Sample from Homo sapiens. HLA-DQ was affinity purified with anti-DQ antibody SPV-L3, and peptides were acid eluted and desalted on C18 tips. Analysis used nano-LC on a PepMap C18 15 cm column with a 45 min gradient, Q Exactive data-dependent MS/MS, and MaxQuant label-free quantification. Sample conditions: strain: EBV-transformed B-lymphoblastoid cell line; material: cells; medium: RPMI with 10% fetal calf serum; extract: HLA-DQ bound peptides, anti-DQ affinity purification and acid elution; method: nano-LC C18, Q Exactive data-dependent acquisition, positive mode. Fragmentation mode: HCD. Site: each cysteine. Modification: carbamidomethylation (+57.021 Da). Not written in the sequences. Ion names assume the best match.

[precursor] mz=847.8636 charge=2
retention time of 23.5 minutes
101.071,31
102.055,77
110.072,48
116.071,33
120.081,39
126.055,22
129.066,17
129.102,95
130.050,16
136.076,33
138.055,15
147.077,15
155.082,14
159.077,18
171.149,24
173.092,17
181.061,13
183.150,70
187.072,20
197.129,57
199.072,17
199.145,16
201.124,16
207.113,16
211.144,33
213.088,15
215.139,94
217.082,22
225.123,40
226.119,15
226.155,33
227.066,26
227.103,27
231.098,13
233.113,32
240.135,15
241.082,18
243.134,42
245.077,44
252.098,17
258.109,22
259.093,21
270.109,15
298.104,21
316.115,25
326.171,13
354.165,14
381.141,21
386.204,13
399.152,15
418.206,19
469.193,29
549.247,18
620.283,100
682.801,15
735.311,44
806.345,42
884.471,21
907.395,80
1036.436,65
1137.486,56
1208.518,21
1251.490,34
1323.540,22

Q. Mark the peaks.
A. {"102.055": "a1", "130.050": "y1-18", "215.139": "a2", "225.123": "b2-18", "243.134": "b2", "258.109": "int ADA", "298.104": "int EDA-18", "316.115": "int EDA", "354.165": "b3-18", "418.206": "y3", "469.193": "b4-18", "549.247": "y4", "620.283": "y5", "735.311": "y6", "806.345": "y7", "907.395": "y8", "1036.436": "y9", "1137.486": "y10", "1208.518": "y11", "1323.540": "y12"}

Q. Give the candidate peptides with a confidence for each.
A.
* ELEDATETADAMNRE 99%

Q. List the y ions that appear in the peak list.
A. y3, y4, y5, y6, y7, y8, y9, y10, y11 and y12.

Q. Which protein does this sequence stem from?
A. Myosin-9 (MYH9, P35579), residues 1899 to 1913.

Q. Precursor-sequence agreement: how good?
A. The theoretical value, m/z 847.8623, yields a relative error of +1.5 ppm.